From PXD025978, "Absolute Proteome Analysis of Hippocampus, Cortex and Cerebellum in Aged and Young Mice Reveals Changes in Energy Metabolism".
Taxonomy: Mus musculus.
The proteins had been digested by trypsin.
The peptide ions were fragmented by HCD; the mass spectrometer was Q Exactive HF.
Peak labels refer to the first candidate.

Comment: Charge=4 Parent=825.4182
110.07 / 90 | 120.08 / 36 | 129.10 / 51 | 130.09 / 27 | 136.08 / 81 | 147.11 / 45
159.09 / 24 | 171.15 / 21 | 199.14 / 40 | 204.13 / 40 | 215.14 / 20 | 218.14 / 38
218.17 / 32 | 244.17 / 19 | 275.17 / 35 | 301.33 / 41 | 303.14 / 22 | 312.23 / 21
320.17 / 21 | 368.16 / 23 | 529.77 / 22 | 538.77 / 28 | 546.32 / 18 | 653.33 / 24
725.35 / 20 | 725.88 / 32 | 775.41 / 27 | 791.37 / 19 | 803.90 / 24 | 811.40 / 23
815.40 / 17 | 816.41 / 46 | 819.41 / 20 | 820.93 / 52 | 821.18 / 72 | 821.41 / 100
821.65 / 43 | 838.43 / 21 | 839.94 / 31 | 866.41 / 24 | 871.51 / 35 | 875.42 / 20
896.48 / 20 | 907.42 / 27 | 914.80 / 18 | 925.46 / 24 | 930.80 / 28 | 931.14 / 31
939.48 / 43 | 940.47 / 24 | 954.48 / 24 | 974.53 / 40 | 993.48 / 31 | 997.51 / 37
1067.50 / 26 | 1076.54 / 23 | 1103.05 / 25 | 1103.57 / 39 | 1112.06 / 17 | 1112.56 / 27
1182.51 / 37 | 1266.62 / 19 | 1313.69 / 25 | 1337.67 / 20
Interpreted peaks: 147.11 is y1+ | 204.13 is y2+ | 275.17 is y3+ | 725.35 is y7+ | 838.43 is y8+ | 939.48 is y9+ | 1076.54 is y10+ | 538.77 is y10++ | 653.33 is y13++ | 875.42 is y17++ | 993.48 is y19++ | 320.17 is b2+ | 871.51 is b7+ | 1313.69 is b10+ | 725.88 is b11++ | 775.41 is b12++ | 839.94 is b13++ | 896.48 is b14++ | 997.51 is b16++ | 1112.06 is b19++ | 930.80 is b24+++ | 954.48 is b25+++ | 129.10 is y1-H2O+ | 130.09 is y1-NH3+ | 821.41 is y8-NH3+ | 529.77 is y10-H2O++ | 866.41 is y17-H2O++ | 303.14 is b2-NH3+ | 1103.05 is b19-H2O++ | 820.93 is precursor-H2O++++ | 215.14 is int TI | 110.07 is Imm-H | 136.08 is Imm-Y | 159.09 is Imm-W | 821.18 is precursor-H2O++++ isotope | 1112.56 is b19++ isotope
Interpretation: YRPLILDQWQHVELSDGTAHTITDAYAGK, near certain
Theoretical neutral mass: 3297.6418 Da
Error: +0.6 ppm
Matched intensity: 62%
Cleavages seen: 17 of 28
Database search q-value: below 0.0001